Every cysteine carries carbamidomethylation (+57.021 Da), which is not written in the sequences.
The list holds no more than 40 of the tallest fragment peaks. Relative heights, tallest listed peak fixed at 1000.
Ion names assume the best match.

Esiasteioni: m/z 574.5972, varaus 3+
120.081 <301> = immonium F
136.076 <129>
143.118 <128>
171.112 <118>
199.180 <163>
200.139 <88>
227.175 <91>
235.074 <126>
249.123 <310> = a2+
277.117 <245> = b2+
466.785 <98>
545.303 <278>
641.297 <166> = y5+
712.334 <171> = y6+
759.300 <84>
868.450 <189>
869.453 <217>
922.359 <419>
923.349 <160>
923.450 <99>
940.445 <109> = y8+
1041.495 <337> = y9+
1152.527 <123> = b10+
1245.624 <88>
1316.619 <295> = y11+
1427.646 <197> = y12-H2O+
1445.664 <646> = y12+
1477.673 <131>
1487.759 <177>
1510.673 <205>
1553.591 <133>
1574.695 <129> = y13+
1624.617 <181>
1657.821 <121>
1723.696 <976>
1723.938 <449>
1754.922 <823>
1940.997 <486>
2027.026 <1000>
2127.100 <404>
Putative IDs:
  FEEFQTDLAAHEER (prob. 99%)
Modified residues: none; Precursor mass error: +0.3 ppm; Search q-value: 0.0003; Source protein: Spectrin alpha chain, non-erythrocytic 1 (Sptan1, P16546); Location: 191-204; Measured neutral mass: 1720.770 Da; Order taken from the database: F4-Q5, D7-L8, H11-R14

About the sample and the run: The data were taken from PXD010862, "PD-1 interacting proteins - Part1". Source organism: Mus musculus. The sample: material: CD4+ effector T cells; extract: Strep-Tactin affinity purification of PD-1 complexes. enzyme=trypsin. The data come from Orbitrap Fusion Lumos. Fragments with a clear isotope pattern were recalculated as singly charged ions.